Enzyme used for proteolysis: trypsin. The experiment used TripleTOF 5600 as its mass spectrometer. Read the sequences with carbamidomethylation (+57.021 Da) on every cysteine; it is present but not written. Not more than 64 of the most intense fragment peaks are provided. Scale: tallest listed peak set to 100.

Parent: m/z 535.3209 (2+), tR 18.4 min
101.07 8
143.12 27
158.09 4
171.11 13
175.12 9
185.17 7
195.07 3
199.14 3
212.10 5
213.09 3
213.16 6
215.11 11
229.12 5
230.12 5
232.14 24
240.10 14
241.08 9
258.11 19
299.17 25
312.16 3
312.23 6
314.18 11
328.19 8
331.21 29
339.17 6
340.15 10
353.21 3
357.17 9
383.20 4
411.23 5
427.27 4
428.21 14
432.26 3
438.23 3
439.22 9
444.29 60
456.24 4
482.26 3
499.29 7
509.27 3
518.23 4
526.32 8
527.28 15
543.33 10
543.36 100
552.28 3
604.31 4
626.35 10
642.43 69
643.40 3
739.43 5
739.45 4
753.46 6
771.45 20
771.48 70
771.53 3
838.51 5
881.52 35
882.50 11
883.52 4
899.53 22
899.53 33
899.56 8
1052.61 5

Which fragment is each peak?
101.07 imm Q, 143.12 a2, 158.09 y1-NH3, 171.11 b2, 175.12 y1, 185.17 internal-VI-CO, 213.16 internal-VI, 215.11 y2-NH3, 229.12 internal-EV, 232.14 y2, 240.10 internal-QE-H2O, 258.11 internal-QE, 299.17 b3, 312.23 internal-VVI, 314.18 y3-NH3, 328.19 internal-EVV, 331.21 y3, 427.27 y4-NH3, 428.21 b4, 444.29 y4, 456.24 internal-QEVV, 499.29 a5, 509.27 b5-H2O, 526.32 parent-H2O^2+, 527.28 b5, 543.36 y5, 626.35 b6, 642.43 y6, 739.43 b7, 753.46 y7-H2O, 771.48 y7, 838.51 b8, 881.52 y8-H2O, 882.50 y8-NH3, 899.53 y8

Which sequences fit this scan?
- GIQEVVIVGR, probability 0.99

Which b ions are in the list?
b2, b3, b4, b5, b6, b7 and b8.

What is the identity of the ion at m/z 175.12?
The peak at m/z 175.12 belongs to y1, i.e. the last residue (R), charge 1+.

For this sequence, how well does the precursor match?
The calculated m/z is 535.3218, so the error is -1.8 ppm.